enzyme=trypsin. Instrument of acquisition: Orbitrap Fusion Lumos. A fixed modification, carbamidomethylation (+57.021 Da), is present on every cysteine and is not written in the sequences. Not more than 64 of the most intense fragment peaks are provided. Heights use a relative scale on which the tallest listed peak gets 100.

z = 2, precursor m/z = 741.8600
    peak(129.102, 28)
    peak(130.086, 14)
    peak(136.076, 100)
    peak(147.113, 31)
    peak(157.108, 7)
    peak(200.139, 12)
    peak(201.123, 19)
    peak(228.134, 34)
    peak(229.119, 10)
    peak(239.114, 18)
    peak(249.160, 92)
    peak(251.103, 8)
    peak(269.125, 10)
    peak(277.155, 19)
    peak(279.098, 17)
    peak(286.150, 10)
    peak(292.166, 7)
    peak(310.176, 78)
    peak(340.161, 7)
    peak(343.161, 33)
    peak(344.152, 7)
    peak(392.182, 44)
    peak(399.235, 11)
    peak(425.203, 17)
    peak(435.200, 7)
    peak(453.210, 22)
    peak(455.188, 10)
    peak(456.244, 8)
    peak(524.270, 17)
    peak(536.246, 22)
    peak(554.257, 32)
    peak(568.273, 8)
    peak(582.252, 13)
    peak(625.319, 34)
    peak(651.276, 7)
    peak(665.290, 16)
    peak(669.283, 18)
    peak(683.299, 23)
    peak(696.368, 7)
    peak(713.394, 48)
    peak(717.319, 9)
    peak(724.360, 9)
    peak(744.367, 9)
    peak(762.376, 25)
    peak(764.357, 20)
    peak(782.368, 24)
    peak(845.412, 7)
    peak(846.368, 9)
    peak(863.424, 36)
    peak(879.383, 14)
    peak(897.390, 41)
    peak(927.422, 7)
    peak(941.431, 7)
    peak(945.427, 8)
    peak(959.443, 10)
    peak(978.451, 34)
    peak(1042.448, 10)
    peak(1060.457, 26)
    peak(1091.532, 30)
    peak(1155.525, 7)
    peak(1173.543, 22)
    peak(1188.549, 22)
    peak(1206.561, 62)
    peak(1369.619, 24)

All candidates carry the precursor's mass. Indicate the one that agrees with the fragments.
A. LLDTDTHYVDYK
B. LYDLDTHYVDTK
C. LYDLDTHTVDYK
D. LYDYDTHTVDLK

LYDLDTHTVDYK, candidate C. The matched b and y ions number 7 for A, 10 for B, 15 for C and 6 for D.

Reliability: 0.99
Ions assigned: {"y(1)": 147.113, "y(2)": 310.176, "y(3)": 425.203, "y(4)": 524.270, "y(5)": 625.319, "y(6)": 762.376, "y(7)": 863.424, "y(8)": 978.451, "y(9)": 1091.532, "y(10)": 1206.561, "y(11)": 1369.619, "b(2)": 277.155, "b(3)": 392.182, "b(8)": 959.443, "b(10)": 1173.543, "y(1)-H2O": 129.102, "y(1)-NH3": 130.086, "y(2)-H2O": 292.166, "y(6)-H2O": 744.367, "y(7)-H2O": 845.412, "y(10)-H2O": 1188.549, "b(8)-H2O": 941.431, "b(10)-H2O": 1155.525, "a(2)": 249.160, "internal TV": 201.123, "internal DL": 229.119, "internal TH": 239.114, "internal YD-CO": 251.103, "internal YD": 279.098, "internal THT": 340.161, "internal HTVD": 453.210, "internal DTHT": 455.188, "Y immonium": 136.076}